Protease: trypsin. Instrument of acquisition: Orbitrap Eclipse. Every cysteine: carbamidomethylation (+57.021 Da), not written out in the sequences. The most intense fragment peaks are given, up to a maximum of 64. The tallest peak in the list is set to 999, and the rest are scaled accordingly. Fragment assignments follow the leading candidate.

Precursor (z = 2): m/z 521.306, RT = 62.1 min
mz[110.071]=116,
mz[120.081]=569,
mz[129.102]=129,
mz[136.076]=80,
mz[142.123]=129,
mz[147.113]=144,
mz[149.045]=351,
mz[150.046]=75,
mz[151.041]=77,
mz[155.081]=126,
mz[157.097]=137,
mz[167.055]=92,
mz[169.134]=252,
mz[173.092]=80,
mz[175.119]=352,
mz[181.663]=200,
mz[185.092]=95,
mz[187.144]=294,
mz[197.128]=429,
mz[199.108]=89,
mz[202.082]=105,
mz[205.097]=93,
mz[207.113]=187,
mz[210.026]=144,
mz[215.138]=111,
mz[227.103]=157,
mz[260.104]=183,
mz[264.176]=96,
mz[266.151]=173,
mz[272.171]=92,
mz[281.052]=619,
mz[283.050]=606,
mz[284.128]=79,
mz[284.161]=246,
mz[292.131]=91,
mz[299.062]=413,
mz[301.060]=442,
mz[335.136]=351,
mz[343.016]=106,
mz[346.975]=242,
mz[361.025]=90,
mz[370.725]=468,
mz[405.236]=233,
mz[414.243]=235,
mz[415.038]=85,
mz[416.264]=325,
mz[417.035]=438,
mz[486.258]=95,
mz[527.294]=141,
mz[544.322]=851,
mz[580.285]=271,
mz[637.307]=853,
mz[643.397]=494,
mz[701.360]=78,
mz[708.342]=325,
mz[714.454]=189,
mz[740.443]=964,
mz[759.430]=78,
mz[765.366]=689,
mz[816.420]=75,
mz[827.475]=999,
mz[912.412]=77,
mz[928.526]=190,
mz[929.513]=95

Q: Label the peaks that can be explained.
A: 175.12 is y1; 416.26 is y4; 544.32 is y5; 643.40 is y6; 740.44 is y7; 370.73 is y7^2+; 827.48 is y8; 414.24 is y8^2+; 928.53 is y9; 215.14 is b2; 527.29 is y5-17; 405.24 is y8-18^2+; 197.13 is b2-18; 284.16 is b3-18; 187.14 is a2

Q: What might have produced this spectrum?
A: LTSPVQGLAR (99%)

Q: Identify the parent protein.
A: Cytochrome P450 130 (cyp130, P9WPN5), residues 286 to 295.

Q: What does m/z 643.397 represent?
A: Assignment for m/z 643.397: y6, i.e. the last 6 residues (VQGLAR), charge 1+.

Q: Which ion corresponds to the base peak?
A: At m/z 827.475: y8, corresponding to the last 8 residues (SPVQGLAR), charge 1+.